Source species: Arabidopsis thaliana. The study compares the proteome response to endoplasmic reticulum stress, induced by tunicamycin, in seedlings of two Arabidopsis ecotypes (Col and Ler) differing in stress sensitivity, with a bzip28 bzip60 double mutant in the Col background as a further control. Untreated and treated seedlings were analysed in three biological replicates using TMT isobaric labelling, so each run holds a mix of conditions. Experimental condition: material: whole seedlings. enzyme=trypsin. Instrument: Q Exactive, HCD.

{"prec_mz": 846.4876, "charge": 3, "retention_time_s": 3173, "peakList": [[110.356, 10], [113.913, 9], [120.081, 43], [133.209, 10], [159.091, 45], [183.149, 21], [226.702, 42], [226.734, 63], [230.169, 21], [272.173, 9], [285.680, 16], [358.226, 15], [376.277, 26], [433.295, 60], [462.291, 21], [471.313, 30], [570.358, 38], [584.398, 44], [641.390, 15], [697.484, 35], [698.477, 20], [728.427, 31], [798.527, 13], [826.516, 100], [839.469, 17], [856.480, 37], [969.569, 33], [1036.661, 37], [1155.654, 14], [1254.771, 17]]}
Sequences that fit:
* [TMT6plex]-QILIEPIFAQWIQSAHGK[TMT6plex]: 0.99
Molecular formula: C114[13C]8H191N27[15N]2O29; Monoisotopic mass: 2536.4572 Da; Explained intensity: 79%; Cleavages seen: 15 of 17; Order taken from the database: P6-I7, F8-A9
Ions assigned: immonium F (120.081), immonium W (159.091), cleaved tag (230.169), y(3)^2 (285.680), b(1) (358.226), y(1) (376.277), y(2) (433.295), b(2) (471.313), y(3) (570.358), b(3) (584.398), y(4) (641.390), b(4) (697.484), b(4) iso1 (698.477), y(5) (728.427), a(5) (798.527), b(5) (826.516), y(6)-17 (839.469), y(6) (856.480), y(7) (969.569), b(7) (1036.661), y(8) (1155.654), b(9) (1254.771)